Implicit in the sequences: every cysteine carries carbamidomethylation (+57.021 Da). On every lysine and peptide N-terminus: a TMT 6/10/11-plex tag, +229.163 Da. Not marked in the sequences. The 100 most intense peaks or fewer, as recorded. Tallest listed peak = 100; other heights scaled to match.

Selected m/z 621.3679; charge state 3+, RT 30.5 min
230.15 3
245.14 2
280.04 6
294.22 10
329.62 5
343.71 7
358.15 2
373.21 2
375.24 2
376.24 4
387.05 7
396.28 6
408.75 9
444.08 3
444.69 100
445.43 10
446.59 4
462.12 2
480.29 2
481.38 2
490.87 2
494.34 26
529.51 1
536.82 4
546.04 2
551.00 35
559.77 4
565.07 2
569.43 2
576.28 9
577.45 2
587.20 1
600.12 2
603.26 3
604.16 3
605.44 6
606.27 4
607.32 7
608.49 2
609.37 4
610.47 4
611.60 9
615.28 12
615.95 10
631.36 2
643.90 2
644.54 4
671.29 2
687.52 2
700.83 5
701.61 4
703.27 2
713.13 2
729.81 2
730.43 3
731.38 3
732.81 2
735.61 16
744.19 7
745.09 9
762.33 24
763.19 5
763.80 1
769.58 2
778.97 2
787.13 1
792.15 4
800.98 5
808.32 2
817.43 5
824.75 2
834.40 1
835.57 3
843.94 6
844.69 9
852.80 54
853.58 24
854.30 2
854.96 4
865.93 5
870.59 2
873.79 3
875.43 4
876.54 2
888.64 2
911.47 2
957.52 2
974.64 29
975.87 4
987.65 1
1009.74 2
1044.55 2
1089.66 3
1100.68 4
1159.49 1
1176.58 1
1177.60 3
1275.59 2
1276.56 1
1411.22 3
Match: KVSDVIWNSLSR
How sure: 0.99
PTMs: only the fixed ones
Monoisotopic mass: 1861.0827 Da
Precursor mass error: -0.5 ppm
Share of listed intensity explained: 48%
Backbone bonds with an ion: 9 of 11
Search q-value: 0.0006
Protein: Menin (MEN1, O00255)
Location: 120-131
Taxon: Homo sapiens
Observed mass: 1861.082 Da
Assigned peaks: 245.14 [y2-NH3] | 294.22 [b1^2] | 358.15 [y3-NH3] | 444.69 [b4^2] | 494.34 [b5^2] | 551.00 [b6^2] | 576.28 [y5] | 577.45 [y5 iso1] | 615.28 [parent-H2O^3] | 643.90 [b7^2] | 700.83 [b8^2] | 735.61 [b9-H2O^2] | 762.33 [y6] | 763.19 [y6 iso1] | 800.98 [b10^2] | 844.69 [b11^2] | 870.59 [b4-H2O] | 875.43 [y7] | 876.54 [y7 iso1] | 974.64 [y8] | 1089.66 [y9] | 1100.68 [b6] | 1275.59 [y11] | 1276.56 [y11 iso1]

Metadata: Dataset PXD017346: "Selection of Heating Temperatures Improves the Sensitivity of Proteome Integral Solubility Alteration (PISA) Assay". The sample under study is from Homo sapiens. Recorded for this sample: material: cell line lysate. Proteins were proteolysed with trypsin. Instrument used: Orbitrap Fusion. Fragmentation used: CID. Expect fragment mass errors of up to 0.5 m/z.